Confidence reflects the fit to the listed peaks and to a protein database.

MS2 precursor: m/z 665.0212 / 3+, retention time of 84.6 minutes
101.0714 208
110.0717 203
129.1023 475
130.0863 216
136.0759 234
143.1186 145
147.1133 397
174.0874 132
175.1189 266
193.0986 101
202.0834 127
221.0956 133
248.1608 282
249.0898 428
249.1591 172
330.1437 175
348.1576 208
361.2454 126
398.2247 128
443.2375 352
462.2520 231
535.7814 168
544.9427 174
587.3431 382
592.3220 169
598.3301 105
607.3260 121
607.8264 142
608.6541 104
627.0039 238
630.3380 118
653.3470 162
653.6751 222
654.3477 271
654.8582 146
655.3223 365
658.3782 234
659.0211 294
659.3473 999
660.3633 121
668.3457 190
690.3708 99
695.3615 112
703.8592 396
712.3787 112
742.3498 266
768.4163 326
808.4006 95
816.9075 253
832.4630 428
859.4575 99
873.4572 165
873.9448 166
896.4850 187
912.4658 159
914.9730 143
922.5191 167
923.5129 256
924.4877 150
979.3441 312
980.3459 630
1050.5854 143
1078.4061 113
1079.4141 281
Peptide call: NSQKIDRLDGAHAPELTK, 99%
Formula: C84H141N27O29; Error: +1.5 ppm; Matched intensity: 53%; Cleavages seen: 12 of 17; Protein: Glutaredoxin-3 (GLRX3, O76003); Observed mass: 1992.042 Da; Stretches of unproven order: I5-D6, R7-D9, G10-A11, P14-E15
Fragment matches: 101.0714 = Q immonium; 110.0717 = H immonium; 129.1023 = y1-H2O; 130.0863 = y1-NH3; 147.1133 = y1; 174.0874 = a2; 202.0834 = b2; 248.1608 = y2; 330.1437 = b3; 361.2454 = y3; 398.2247 = y7^2; 462.2520 = y9^2; 535.7814 = b9^2; 587.3431 = y5; 627.0039 = y17^3; 654.3477 = y12^2; 658.3782 = y6; 659.0211 = p-H2O^3; 659.3473 = p-NH3^3; 668.3457 = b12^2; 703.8592 = b13^2; 768.4163 = y14^2; 808.4006 = b15-NH3^2; 816.9075 = b15^2; 832.4630 = y15^2; 873.4572 = b16^2; 896.4850 = y16^2; 914.9730 = b17-H2O^2; 923.5129 = y9

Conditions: The analysed material came from Homo sapiens. Sample details: strain: HCC1143; material: cells; extract: HLA class I bound peptides (immunoprecipitation); method: Q Exactive. Dissociation method: HCD.